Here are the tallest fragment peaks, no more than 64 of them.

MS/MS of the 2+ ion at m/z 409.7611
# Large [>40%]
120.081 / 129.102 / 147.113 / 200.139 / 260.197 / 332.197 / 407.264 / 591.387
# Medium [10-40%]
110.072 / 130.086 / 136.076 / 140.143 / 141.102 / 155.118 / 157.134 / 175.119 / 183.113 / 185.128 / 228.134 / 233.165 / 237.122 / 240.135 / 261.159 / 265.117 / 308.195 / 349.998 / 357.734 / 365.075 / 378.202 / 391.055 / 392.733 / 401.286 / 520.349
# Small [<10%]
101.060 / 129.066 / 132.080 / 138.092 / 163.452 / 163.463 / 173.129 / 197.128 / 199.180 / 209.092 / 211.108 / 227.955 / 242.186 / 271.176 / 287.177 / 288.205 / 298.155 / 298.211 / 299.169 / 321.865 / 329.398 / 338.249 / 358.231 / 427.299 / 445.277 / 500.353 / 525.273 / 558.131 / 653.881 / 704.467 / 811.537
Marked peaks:
| m/z | ion |
|---|---|
| 147.11 | y1 |
| 260.20 | y2 |
| 407.26 | y3 |
| 520.35 | y4 |
| 591.39 | y5 |
| 704.47 | y6 |
| 228.13 | b2 |
| 299.17 | b3 |
| 129.10 | y1-18 |
| 130.09 | y1-17 |
| 242.19 | y2-18 |
| 211.11 | b2-17 |
| 200.14 | a2 |
| 271.18 | a3 |
| 157.13 | internal LA-28 |
| 185.13 | internal LA |
| 233.17 | internal LF-28 |
| 261.16 | internal LF |
| 298.21 | internal LAL |
| 332.20 | internal ALF |
| 445.28 | internal LALF |
| 120.08 | imm(F) |
Candidate peptides:
  NLALFLK | 99%
Modifications: none | Share of listed intensity explained: 61% | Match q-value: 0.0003 | Order taken from the database: none

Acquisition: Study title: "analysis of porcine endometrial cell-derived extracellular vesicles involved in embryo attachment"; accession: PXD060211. Sampled organism(s): Sus scrofa domesticus. Sample conditions: strain: primary endometrial cells; material: extracellular vesicles from cell culture medium; medium: DMEM without fetal bovine serum. Proteolysis: trypsin. Instrument | Q Exactive.